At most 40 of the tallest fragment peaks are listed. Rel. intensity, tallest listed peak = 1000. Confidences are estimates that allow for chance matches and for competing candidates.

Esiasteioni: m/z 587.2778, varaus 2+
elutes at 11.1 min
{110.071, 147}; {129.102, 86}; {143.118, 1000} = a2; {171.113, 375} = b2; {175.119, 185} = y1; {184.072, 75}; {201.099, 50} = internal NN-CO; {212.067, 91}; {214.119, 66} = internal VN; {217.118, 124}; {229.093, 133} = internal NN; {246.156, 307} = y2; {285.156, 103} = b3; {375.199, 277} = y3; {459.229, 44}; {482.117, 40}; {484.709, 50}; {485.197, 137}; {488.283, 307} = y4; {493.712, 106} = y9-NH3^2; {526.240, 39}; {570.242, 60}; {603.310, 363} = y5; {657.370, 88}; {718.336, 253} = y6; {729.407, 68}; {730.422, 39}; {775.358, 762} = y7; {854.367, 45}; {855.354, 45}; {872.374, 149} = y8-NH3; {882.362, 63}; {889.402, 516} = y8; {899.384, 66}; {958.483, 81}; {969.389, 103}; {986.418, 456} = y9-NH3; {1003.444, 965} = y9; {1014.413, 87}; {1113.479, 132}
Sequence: AVNNGDDLEAR
Assignment confidence: 99%
Mods: none; Formula: C46H76N16O20; Calculated monoisotopic mass: 1172.5422 Da; Precursor error: -1.0 ppm; Matched intensity: 79%; Cleavages seen: 9 of 10; From protein: Iron-containing alcohol dehydrogenase (Amuc_1911, B2UNK9); Protein positions: 235-245; Neutral mass: 1172.541 Da

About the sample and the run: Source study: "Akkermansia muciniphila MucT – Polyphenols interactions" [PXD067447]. Sample from Akkermansia muciniphila ATCC BAA-835. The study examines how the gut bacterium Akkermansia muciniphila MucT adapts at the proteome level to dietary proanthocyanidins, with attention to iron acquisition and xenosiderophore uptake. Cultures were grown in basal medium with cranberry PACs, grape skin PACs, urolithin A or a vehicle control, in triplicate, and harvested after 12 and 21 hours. Sample details: strain: MucT (ATCC BAA-835); material: cells; medium: basal medium; treatment: vehicle control; time: 21 h. Proteolysis: trypsin. The peptide ions were fragmented by HCD; the mass spectrometer was Orbitrap Exploris 480.